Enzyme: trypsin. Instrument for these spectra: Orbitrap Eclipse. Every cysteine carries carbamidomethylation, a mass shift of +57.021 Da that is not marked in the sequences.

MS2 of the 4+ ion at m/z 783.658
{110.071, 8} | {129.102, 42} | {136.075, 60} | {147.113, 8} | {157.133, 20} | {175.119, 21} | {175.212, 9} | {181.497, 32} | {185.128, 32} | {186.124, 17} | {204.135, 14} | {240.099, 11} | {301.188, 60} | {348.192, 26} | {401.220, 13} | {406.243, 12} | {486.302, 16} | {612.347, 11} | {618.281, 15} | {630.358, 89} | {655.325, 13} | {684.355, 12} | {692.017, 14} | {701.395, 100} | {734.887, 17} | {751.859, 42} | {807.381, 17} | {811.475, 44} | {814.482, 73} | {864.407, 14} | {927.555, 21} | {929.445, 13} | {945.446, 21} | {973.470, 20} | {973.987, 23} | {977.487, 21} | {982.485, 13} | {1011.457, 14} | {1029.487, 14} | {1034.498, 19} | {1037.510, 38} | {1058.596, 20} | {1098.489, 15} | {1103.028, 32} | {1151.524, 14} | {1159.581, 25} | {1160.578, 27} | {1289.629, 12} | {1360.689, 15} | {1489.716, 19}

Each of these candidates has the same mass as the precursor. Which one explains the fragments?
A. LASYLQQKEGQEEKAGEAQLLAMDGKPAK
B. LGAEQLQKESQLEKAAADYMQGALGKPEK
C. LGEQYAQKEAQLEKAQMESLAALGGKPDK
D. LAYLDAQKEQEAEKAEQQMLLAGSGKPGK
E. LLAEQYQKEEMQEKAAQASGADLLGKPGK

Select D (LAYLDAQKEQEAEKAEQQMLLAGSGKPGK).

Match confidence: firm
Fragment matches:
y8: 701.395
y7: 630.358
y9: 814.482
y3: 301.188
immonium Y: 136.075
y1-H2O: 129.102
b18 2+: 1037.510
b19 2+: 1103.028
b2: 185.128
b10: 1160.578
b3: 348.192
b20 2+: 1159.581
y10: 927.555
a2: 157.133
b17 2+: 973.470
y11: 1058.596
b13: 1489.716
y2-H2O: 186.124
y5: 486.302
b12: 1360.689
y2: 204.135
b18 3+: 692.017
b11: 1289.629
y8-NH3: 684.355
y7-H2O: 612.347
y1: 147.113